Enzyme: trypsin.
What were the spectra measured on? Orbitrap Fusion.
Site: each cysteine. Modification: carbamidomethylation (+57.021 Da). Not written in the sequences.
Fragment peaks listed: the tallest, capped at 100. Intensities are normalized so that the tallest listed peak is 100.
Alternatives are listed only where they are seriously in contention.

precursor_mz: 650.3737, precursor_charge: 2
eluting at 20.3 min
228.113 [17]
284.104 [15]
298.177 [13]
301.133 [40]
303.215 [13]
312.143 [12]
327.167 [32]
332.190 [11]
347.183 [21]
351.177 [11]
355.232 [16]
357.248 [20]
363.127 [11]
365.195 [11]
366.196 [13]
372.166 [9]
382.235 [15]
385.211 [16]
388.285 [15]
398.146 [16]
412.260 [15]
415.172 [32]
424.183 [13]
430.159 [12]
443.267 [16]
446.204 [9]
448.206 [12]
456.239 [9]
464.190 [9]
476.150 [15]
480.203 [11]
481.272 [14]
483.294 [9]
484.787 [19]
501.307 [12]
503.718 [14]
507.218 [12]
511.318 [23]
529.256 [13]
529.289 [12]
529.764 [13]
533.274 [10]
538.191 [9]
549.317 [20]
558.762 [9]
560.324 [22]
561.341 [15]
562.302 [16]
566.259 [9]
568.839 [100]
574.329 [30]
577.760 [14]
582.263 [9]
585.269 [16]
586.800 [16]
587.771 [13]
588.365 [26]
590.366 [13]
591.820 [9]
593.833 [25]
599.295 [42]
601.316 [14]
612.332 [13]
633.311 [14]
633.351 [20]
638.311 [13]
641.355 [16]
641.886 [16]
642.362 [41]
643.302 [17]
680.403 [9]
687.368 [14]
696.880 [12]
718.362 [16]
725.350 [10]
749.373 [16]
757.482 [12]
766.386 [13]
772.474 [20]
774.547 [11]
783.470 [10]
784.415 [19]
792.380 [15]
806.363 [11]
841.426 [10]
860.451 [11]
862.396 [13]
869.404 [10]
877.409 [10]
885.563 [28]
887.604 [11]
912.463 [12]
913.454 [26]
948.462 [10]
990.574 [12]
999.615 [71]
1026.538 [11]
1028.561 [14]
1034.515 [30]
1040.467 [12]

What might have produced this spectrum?
1. YHNLALAELKK | 0.99

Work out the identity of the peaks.
301.13 = b2, 388.29 = y3, 398.15 = b3-NH3, 415.17 = b3, 560.32 = y10-NH3²⁺, 568.84 = y10²⁺, 582.26 = b5-NH3, 588.37 = y5, 599.30 = b5, 641.36 = parent-H2O²⁺, 766.39 = b7-NH3, 772.47 = y7, 885.56 = y8, 912.46 = b8, 999.62 = y9

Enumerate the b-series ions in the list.
b2, b3, b5 and b8.

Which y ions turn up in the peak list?
y3, y5, y7, y8, y9 and y10.

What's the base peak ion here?
m/z 568.839 represents y10²⁺, namely the last 10 residues (HNLALAELKK), charge 2+.

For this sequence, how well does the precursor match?
m/z (calc) = 650.3746; error = -1.4 ppm.